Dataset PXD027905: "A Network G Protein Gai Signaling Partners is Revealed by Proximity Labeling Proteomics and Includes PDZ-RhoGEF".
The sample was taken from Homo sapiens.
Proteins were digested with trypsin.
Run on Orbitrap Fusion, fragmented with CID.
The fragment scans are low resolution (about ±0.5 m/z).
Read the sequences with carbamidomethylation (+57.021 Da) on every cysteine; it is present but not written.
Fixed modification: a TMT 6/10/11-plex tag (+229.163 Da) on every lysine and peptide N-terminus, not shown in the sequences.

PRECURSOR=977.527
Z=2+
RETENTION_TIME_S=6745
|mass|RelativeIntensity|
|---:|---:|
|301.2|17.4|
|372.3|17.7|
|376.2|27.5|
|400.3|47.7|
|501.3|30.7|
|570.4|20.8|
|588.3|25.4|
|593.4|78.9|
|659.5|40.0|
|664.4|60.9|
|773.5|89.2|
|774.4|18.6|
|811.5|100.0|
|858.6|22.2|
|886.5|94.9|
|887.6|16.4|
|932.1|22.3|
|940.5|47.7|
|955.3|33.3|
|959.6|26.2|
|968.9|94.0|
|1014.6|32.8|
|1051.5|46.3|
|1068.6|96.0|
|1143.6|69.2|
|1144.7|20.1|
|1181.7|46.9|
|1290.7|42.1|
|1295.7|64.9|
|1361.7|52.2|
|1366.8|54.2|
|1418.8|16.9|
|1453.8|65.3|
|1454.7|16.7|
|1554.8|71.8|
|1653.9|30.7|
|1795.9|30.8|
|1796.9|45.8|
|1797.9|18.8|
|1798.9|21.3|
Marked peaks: 376.2 = y1 +K, 593.4 = y3 +GC, 664.4 = y4 +A, 811.5 = y5 +F, 940.5 = y6 +E, 1068.6 = y7 +Q, 1181.7 = y8 +I, 1295.7 = y9 +N, 1366.8 = y10 +A, 1453.8 = y11 +S, 1554.8 = y12 +T, 1653.9 = y13 +V, 301.2 = b1 +A, 400.3 = b2 +V, 501.3 = b3 +T, 588.3 = b4 +S, 659.5 = b5 +A, 773.5 = b6 +N, 886.5 = b7 +I, 1014.6 = b8 +Q, 1143.6 = b9 +E, 1290.7 = b10 +F, 1361.7 = b11 +A, 1418.8 = b12 +G, 1051.5 = y7-NH3, 570.4 = b4-H2O, 372.3 = a2, 858.6 = a7, 968.9 = precursor-H2O^2, 774.4 = b6+i, 887.6 = b7+i, 1144.7 = b9+i, 1454.7 = y11+i
Best hit: AVTSANIQEFAGCK
Confidence in the match: 0.99
PTMs: only the fixed ones | Formula: C79[13C]8H142N20[15N]2O26S | Backbone bonds with an ion: 13 of 13 | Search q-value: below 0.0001 | Source protein: Receptor tyrosine-protein kinase erbB-2 (ERBB2, P04626) | Location: 355-368 | Species: Homo sapiens | Neutral mass: 1953.039 Da